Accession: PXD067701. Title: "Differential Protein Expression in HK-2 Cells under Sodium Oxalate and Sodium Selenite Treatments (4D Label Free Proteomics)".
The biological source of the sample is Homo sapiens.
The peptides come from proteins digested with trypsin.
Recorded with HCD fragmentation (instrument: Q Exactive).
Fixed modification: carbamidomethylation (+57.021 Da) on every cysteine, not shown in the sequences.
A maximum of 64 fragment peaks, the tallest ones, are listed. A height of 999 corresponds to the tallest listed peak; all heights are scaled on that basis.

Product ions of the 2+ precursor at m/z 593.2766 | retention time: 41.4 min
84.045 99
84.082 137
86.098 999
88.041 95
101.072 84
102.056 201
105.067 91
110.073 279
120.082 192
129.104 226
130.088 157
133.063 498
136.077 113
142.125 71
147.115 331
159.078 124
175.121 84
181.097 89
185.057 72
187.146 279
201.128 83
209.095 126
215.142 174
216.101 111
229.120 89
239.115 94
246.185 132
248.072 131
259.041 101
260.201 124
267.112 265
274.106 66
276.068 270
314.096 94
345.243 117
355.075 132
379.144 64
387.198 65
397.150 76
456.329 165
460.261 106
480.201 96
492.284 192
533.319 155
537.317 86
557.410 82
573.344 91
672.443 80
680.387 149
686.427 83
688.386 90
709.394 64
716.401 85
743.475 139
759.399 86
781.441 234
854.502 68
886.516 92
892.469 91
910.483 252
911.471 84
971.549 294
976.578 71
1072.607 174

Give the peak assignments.
147.115 -> y1+ +K; 246.185 -> y2+ +V; 533.319 -> y5+ +GMV; 680.387 -> y6+ +F; 781.441 -> y7+ +T; 910.483 -> y8+ +E; 276.068 -> b2+ +DC; 129.104 -> y1-H2O+; 130.088 -> y1-NH3+; 892.469 -> y8-H2O+; 88.041 -> a1+; 248.072 -> a2+; 84.045 -> immonium E-H2O; 84.082 -> immonium K-NH3; 102.056 -> immonium E; 120.082 -> immonium F

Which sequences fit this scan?
DCETFGMVVK
How sure: high

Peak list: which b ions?
b2.

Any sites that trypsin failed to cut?
Count: 0.

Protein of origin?
Periphilin-1 (PPHLN1, Q8NEY8), residues 308 to 317.